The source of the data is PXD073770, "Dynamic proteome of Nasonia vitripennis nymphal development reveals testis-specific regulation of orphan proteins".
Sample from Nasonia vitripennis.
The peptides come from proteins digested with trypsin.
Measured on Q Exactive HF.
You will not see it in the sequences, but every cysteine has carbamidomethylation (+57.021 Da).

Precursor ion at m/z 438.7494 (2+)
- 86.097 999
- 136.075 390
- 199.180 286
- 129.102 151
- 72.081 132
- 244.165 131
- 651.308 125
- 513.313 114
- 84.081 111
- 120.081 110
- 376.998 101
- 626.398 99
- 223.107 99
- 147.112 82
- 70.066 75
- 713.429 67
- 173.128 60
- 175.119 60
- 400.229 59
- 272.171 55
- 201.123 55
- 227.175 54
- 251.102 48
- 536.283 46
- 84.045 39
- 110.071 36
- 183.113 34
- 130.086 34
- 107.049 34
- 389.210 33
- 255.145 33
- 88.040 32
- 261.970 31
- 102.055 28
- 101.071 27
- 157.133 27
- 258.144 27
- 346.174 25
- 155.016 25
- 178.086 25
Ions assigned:
y1: 175.119
y2: 272.171
y3: 400.229
y4: 513.313
y5: 626.398
y6: 713.429
b2: 251.102
y2-NH3: 255.145
b3-H2O: 346.174
a2: 223.107
internal SL-CO: 173.128
internal SL-H2O: 183.113
internal LL-CO: 199.180
internal SL: 201.123
internal LL: 227.175
immonium P: 70.066
immonium Q-NH3: 84.045
immonium L/I: 86.097
immonium Q: 101.071
immonium Y: 136.075
Leading candidate: YSLLQPR (0.99)
PTMs: none
Chemical formula: C40H65N11O11
Precursor mass error: -2.6 ppm
Share of listed intensity explained: 67%
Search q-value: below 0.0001
Protein: Heat shock protein 75 kDa, mitochondrial (A0A7M7Q761)
Organism: Nasonia vitripennis